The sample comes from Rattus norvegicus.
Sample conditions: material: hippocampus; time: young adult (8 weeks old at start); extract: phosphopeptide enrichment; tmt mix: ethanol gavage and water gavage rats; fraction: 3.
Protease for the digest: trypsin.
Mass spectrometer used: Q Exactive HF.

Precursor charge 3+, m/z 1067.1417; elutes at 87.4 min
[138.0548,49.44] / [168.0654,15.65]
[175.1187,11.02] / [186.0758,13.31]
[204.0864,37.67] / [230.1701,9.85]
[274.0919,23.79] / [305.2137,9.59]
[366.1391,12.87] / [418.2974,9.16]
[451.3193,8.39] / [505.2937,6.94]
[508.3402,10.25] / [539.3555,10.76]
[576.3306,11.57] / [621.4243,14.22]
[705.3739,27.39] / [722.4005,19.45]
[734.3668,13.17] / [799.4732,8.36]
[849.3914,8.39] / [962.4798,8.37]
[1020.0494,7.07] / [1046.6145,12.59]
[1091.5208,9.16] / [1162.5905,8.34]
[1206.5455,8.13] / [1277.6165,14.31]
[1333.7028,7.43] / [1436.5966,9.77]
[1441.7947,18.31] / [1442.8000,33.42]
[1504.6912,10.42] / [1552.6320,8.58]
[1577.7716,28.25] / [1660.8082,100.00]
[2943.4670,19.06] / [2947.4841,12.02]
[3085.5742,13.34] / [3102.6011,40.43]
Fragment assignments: 175.1187 y1 +R | 734.3668 y6 | 849.3914 y7 +D | 962.4798 y8 +L | 1091.5208 y9 +E | 1206.5455 y10 +D | 1436.5966 y12 +DD | 1162.5905 b8 | 1277.6165 b9 +D | 305.2137 intact tag
Sequences that fit:
- AEAEK[TMTpro]AEEDLEEDDDDELDETLSER: 90%
Chemical formula: C123[13C]7H204N30[15N]2O61; Monoisotopic mass: 3198.4020 Da; Error: +0.4 ppm; Intensity explained: 14%; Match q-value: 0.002; Source protein: Mitochondrial import receptor subunit TOM22 homolog (Tomm22, Q75Q41); Position in protein: 23-47; Species: Rattus norvegicus; Residues whose order the peaks leave open: A1-E8, L10-D13, E20-E24